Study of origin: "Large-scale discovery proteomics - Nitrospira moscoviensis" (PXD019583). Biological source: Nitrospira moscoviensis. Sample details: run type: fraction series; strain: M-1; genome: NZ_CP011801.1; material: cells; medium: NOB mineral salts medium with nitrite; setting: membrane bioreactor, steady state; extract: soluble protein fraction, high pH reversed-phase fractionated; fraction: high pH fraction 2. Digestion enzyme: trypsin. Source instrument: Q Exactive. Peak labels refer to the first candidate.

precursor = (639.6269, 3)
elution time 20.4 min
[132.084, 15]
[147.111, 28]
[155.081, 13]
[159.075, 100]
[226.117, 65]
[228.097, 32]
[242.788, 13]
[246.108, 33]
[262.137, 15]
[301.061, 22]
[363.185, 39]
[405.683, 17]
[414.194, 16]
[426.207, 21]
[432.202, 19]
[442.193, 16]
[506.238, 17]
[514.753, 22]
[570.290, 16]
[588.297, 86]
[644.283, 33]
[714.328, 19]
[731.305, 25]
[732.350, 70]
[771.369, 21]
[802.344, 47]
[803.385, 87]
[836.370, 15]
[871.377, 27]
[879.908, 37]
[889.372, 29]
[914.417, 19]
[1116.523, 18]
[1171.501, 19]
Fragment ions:
159.08,b2
803.39,y8
588.30,y5
732.35,y7
226.12,internal-PQ
802.34,b8
363.19,y3
879.91,y17 2+
246.11,b3
228.10,b3-H2O
889.37,b9
147.11,y1
871.38,b9-H2O
514.75,y10 2+
426.21,internal-GRPD
914.42,y9-NH3
432.20,internal-SMGR
714.33,y7-H2O
506.24,y10-NH3 2+
442.19,internal-PQTD
570.29,y5-H2O
414.19,internal-SPQT
262.14,y2
Top candidate: SASMGRPDSPQAGSPQTDK (99%)
Chemical formula: C76H125N25O31S
Bonds covered: 10 of 18
Taxon: Nitrospira moscoviensis
Neutral mass: 1915.859 Da
Order not shown by the fragments: S1-A2, M4-D8, P10-Q11, G13-S14, P15-Q16